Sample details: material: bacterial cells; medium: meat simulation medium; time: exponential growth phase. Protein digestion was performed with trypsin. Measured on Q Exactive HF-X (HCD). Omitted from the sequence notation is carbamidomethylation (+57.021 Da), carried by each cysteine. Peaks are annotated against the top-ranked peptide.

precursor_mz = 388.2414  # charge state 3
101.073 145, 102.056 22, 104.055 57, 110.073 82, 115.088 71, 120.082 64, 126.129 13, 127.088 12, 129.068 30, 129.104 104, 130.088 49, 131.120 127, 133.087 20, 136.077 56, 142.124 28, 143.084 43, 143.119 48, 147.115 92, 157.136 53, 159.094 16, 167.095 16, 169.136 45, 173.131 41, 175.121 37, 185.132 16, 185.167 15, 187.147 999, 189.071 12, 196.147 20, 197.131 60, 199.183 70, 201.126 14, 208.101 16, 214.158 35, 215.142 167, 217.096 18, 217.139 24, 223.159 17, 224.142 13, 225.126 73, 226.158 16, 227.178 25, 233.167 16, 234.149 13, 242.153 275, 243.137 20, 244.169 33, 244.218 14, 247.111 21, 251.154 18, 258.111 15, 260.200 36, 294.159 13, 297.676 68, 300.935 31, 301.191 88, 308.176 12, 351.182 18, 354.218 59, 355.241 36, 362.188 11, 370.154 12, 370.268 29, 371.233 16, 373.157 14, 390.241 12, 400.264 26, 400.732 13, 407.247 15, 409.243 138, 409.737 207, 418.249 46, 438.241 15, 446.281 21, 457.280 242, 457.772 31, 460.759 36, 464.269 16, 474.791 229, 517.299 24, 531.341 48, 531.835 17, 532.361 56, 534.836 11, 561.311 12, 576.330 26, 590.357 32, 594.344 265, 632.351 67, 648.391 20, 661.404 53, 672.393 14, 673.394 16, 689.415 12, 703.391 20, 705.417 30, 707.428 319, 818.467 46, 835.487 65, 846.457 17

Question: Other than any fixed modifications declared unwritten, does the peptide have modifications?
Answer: Negative.

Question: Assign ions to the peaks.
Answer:
187.147: a2
707.428: y7
242.153: LQ internal
594.344: y6
457.280: y5
474.791: y9^2
409.737: y8-NH3^2
215.142: b2
101.073: Imm-Q
129.104: y1-H2O
147.115: y1
301.191: y3
110.073: Imm-H
199.183: LL-CO internal
297.676: y6^2
835.487: y8
197.131: b2-H2O
354.218: y7^2
130.088: y1-NH3
818.467: y8-NH3
418.249: y8^2
355.241: LLQ internal
214.158: LQ-CO internal
244.169: y2
400.264: y4
227.178: LL internal
251.154: IH internal
351.182: HGVG internal
223.159: IH-CO internal
226.158: y2-H2O
407.247: IHGV internal
294.159: HGV internal
308.176: IHG internal

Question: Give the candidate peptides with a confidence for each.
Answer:
1) TLLQIHGVGPK (high)
Probable co-eluting peptide: AAADWLK/2 at m/z 387.72, with b2 143.084, y2 260.200, y3 446.281, y4 561.311, y5 632.351, y6 703.391